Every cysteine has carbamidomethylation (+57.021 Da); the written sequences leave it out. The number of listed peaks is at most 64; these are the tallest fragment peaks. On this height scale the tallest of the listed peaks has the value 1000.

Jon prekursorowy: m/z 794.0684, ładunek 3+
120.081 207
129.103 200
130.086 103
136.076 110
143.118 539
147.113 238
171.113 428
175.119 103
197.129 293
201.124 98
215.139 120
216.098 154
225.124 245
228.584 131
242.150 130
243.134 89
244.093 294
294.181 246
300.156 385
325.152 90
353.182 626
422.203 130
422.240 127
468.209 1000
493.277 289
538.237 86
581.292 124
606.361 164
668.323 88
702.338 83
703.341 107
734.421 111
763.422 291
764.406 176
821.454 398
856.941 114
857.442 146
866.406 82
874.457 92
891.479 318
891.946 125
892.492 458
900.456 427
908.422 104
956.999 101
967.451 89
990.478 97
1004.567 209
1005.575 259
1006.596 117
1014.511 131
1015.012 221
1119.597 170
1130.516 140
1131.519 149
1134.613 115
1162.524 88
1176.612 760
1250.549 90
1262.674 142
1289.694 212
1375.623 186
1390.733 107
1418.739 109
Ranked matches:
  (pyro)-QLQDLSGQHQQELASQLAQFK (99%)
Formula: C103H162N30O35
Calculated mass: 2379.1819 Da
Precursor error: +0.6 ppm
Share of listed intensity explained: 60%
Bonds covered: 18 of 20
Order not shown by the fragments: Q1-L2, G7-Q8
Fragment assignments:
* 120.081 = Imm-F
* 129.103 = y1-H2O
* 130.086 = y1-NH3
* 147.113 = y1
* 197.129 = a2
* 201.124 = internal-LS
* 215.139 = internal-EL-CO
* 216.098 = internal-SQ
* 225.124 = b2
* 242.150 = internal-LQ
* 243.134 = internal-EL
* 244.093 = internal-QD
* 294.181 = y2
* 353.182 = b3
* 422.240 = y3
* 468.209 = b4
* 493.277 = y4
* 581.292 = b5
* 606.361 = y5
* 668.323 = b6
* 734.421 = y6
* 764.406 = y13^2
* 821.454 = y7
* 856.941 = y15^2
* 857.442 = y15^2+i
* 891.946 = y16-NH3^2
* 892.492 = y8
* 900.456 = y16^2
* 956.999 = y17^2
* 1005.575 = y9
* 1014.511 = y18^2
* 1015.012 = y18^2+i
* 1134.613 = y10
* 1262.674 = y11
* 1375.623 = b12
* 1390.733 = y12
Apparently also in the isolation window: GIELGDIQSSIESIK [z=2] - b2 171.113, b3 300.156, y7 763.422, y8 891.479, y9 1004.567, y10 1119.597, y11 1176.612, y12 1289.694, y13 1418.739

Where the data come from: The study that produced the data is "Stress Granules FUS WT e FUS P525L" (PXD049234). The biological source of the sample is Homo sapiens. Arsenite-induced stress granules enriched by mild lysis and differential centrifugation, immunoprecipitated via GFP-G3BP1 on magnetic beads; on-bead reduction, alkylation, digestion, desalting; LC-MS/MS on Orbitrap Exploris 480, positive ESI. The sample: material: stress granule immunoprecipitate; genotype: FUS wild type; treatment: anti-GFP pull-down (GFP-G3BP1); stress: sodium arsenite 0.5 mM. The peptides result from digestion with trypsin. Measured on Orbitrap Exploris 480 (HCD).